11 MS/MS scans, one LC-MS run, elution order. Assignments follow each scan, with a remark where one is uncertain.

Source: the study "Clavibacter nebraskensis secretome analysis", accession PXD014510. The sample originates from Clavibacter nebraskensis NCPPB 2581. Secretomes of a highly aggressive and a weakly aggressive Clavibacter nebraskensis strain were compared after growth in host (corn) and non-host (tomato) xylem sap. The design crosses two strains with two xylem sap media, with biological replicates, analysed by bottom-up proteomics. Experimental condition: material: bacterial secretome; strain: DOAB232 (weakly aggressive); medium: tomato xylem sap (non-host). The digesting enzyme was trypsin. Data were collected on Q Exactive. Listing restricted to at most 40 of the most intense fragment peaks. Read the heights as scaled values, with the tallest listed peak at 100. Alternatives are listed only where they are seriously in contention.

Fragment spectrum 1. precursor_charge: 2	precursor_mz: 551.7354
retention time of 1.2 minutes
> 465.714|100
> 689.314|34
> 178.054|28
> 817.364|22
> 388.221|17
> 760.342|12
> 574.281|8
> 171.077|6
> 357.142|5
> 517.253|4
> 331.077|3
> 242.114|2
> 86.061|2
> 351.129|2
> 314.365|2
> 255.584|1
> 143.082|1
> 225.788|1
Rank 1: unidentified

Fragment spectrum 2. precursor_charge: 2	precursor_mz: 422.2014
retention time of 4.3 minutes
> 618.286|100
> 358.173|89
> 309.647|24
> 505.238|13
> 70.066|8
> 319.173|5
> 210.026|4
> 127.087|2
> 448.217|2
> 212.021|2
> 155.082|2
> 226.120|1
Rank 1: AAEGPDAGR - 0.30
Peak identities:
imm P: 70.066

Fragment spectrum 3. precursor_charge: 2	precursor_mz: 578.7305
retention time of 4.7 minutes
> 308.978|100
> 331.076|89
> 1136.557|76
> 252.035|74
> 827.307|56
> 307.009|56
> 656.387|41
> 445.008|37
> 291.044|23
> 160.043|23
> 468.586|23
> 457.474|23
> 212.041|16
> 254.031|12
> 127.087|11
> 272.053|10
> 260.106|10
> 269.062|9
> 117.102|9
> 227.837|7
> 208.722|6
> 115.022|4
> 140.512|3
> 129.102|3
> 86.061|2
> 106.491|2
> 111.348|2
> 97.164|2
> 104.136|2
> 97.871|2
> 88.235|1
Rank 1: unassigned

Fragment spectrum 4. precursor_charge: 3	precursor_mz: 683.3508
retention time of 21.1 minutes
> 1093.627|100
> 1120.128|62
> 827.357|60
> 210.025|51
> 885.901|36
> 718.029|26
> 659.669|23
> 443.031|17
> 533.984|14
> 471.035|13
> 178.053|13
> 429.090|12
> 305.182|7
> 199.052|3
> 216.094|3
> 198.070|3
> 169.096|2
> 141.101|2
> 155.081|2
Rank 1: no reliable match

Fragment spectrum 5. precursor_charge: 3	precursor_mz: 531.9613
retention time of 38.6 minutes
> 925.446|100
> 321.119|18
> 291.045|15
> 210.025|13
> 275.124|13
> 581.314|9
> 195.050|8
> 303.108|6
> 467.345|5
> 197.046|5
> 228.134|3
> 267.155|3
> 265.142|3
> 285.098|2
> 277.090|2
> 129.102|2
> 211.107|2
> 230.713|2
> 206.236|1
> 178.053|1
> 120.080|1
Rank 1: no confident match

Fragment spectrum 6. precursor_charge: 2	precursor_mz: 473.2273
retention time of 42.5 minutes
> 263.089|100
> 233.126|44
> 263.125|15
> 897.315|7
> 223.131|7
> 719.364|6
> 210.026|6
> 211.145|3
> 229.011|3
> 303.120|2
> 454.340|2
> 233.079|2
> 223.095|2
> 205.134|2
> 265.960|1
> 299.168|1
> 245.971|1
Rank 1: no peptide assigned

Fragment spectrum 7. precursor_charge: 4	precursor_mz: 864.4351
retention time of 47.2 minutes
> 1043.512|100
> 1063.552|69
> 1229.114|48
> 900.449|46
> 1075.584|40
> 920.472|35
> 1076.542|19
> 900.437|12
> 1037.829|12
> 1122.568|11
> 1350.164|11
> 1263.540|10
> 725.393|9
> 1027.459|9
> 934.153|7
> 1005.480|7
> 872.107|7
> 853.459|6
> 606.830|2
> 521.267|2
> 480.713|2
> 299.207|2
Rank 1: GAVVGGTDVSGVGSADGTKPVGASSEHGTMVASLLAGR - 0.60
Peak identities:
y12²⁺: 606.830
b11: 900.437
y29³⁺: 900.449
y19²⁺: 920.472
y32³⁺: 1005.480
y34³⁺: 1043.512
y22²⁺: 1063.552
y11: 1075.584
y35³⁺: 1076.542
y29²⁺: 1350.164

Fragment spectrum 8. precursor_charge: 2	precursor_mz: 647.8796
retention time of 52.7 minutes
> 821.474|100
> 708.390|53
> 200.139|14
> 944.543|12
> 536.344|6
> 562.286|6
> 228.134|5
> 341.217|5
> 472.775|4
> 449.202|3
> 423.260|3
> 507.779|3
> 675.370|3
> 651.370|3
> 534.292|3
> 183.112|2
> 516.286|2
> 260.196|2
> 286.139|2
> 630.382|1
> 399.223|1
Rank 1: no reliable match

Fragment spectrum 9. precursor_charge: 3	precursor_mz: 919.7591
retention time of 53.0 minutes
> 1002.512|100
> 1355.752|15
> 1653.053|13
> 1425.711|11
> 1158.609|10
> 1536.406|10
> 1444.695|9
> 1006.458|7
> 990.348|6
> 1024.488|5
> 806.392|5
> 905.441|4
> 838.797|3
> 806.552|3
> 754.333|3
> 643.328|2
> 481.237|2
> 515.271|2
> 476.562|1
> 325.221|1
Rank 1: unknown

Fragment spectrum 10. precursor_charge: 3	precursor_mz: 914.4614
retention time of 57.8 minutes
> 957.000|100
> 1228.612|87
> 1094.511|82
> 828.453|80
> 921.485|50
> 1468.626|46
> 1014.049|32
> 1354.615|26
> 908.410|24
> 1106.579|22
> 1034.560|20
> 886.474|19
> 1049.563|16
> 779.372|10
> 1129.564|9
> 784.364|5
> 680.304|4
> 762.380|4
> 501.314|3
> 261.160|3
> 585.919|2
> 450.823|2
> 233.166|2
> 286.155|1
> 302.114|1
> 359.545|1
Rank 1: VWDEDALAADGFGGILGVGQGSTRPPR - 0.60
Peak identities:
b2: 286.155
int. WD: 302.114
y17²⁺: 828.453
y19²⁺: 921.485
y20²⁺: 957.000
y23²⁺: 1106.579
y25²⁺: 1228.612

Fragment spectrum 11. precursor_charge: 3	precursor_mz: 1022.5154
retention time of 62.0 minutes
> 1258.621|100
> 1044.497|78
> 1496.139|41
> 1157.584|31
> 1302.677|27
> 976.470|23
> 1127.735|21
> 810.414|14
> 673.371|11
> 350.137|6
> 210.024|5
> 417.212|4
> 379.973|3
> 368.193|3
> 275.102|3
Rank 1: EYGIPGLTGTYGIDASLVTIEDQGGPNTVK - 0.60
Peak identities:
b2-H2O: 275.102
b3: 350.137
y10: 1044.497
y11: 1157.584
y12: 1258.621